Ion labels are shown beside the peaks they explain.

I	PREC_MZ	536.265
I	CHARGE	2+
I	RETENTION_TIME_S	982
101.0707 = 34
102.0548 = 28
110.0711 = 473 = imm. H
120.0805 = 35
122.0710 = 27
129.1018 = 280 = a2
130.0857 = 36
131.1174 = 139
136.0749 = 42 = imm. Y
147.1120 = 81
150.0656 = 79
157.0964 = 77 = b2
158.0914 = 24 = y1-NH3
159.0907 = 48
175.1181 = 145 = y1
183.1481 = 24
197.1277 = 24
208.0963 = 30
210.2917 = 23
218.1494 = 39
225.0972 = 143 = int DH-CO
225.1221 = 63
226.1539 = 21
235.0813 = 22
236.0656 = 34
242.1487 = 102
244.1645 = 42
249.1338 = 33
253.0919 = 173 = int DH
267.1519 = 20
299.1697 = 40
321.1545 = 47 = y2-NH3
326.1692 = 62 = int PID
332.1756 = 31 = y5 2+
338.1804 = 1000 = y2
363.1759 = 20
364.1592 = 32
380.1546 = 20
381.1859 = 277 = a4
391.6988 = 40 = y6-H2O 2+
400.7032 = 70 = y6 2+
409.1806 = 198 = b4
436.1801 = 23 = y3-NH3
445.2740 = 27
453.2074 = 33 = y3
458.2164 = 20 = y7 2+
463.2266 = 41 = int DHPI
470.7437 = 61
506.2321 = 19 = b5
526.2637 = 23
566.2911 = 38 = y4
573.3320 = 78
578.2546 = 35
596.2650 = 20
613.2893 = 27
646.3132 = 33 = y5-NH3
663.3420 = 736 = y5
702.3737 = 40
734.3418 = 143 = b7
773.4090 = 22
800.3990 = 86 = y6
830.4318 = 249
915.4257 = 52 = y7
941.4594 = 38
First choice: GVDHPIDYR (high, 99%)
Modified residues: none | Molecular formula: C47H70N14O15 | Matched intensity: 71% | Backbone bonds with an ion: 7 of 8 | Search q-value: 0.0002 | Peptide ends: one end was not made by the enzyme

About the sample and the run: Species of origin: Actinia fragacea. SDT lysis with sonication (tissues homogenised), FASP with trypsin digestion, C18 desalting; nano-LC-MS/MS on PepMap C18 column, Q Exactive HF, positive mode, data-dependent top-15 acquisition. Peptides were produced with trypsin as the protease. MS/MS acquired on Q Exactive HF.